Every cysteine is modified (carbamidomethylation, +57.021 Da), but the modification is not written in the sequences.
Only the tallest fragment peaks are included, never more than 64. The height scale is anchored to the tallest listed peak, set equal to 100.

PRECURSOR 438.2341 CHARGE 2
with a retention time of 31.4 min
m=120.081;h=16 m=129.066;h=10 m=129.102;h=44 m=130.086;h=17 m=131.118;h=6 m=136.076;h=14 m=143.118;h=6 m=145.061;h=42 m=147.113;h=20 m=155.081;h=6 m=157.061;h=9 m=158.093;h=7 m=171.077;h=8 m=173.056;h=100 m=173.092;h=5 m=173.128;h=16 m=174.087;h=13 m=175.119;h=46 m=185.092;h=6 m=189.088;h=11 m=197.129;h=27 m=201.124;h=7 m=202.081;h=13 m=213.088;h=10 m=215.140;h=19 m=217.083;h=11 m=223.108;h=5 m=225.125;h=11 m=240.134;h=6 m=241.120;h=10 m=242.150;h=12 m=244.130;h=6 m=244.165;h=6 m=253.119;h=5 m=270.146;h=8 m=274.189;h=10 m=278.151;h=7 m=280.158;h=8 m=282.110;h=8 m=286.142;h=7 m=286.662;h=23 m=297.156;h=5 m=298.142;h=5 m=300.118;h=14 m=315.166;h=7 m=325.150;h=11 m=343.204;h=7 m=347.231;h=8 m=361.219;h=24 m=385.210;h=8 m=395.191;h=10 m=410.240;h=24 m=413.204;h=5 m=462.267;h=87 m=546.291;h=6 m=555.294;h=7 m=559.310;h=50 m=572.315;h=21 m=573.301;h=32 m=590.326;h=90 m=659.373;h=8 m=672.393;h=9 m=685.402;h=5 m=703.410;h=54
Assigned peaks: 145.061 a1, 158.093 y1-NH3, 171.077 int(TS-H2O), 173.056 b1, 175.119 y1, 189.088 int(TS), 242.150 int(IQ), 274.189 y2, 286.142 b2, 286.662 y5-H2O++, 361.219 y3, 462.267 y4, 572.315 y5-H2O, 573.301 y5-NH3, 590.326 y5, 685.402 y6-H2O, 703.410 y6
Best candidate: [Carbamyl]-EIQTSVR, probable
Mods: carbamylation on the N-terminus
Chemical formula: C35H62N12O14
Calculated mass: 874.4508 Da
Precursor mass error: +3.2 ppm
Matched intensity: 52%
Bond coverage: 6 of 6
Order taken from the database: none

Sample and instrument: Material from Sporothrix sp. was analysed. For digestion, trypsin was used. These are HCD spectra acquired on Orbitrap Exploris 480.